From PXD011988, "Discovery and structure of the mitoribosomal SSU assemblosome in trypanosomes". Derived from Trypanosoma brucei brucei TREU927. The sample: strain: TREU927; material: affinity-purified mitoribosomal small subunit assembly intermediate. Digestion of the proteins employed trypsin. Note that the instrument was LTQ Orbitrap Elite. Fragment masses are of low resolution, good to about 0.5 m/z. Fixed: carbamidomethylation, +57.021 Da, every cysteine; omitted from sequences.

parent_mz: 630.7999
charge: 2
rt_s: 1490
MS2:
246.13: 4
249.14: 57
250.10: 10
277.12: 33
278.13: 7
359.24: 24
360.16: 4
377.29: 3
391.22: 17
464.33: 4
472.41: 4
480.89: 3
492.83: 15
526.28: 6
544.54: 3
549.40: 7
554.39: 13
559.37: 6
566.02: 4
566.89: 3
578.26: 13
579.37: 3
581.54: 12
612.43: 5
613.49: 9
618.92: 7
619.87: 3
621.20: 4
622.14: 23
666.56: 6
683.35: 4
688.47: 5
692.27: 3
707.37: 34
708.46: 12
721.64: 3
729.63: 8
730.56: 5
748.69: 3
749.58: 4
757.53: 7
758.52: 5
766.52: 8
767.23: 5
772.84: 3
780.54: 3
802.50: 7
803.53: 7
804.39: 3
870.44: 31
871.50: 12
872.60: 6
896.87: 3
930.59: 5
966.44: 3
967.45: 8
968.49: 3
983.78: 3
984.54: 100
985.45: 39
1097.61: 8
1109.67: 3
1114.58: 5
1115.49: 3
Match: YLNYENSMVK
Probability correct: 0.99
Share of listed intensity explained: 70%
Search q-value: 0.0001
Species: Trypanosoma brucei
Neutral mass: 1259.585 Da
Order not shown by the fragments: Y1-L2
Marked peaks:
mz,ion
246.13,y2
249.14,a2
277.12,b2
359.24,y3-H2O
377.29,y3
391.22,b3
464.33,y4
492.83,y8^2
526.28,a4
554.39,b4
578.26,y5
579.37,y5+i
622.14,precursor-H2O^2
683.35,b5
707.37,y6
708.46,y6+i
870.44,y7
871.50,y7+i
966.44,y8-H2O
967.45,y8-NH3
968.49,y8-NH3+i
984.54,y8
985.45,y8+i
1114.58,b9
1115.49,b9+i